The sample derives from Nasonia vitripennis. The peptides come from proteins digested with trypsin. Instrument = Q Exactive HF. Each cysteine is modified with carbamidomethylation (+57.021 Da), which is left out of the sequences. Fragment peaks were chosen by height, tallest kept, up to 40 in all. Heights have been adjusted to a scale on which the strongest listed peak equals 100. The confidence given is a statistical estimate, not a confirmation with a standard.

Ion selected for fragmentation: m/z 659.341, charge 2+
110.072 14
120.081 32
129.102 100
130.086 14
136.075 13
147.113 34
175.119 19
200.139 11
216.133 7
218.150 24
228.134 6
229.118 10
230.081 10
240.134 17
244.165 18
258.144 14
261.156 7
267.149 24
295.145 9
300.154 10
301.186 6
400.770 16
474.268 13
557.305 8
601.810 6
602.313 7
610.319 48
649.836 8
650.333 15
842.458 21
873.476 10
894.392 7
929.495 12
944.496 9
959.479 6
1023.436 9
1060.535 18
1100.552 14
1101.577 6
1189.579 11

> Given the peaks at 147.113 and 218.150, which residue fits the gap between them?
The gap comes to 71.037. The residue that fits is alanine (A), residue mass 71.037.

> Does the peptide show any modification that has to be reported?
None.

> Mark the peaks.
129.102 y1-H2O, 130.086 y1-NH3, 147.113 y1, 200.139 y2-H2O, 218.150 y2, 240.134 b2-H2O, 258.144 b2, 650.333 precursor-H2O++, 842.458 y8, 929.495 y9, 1060.535 y10, 1189.579 y11

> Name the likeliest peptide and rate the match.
{"KEMSPELVADAK": "99%"}

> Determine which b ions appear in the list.
b2.

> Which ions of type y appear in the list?
y1, y2, y8, y9, y10 and y11.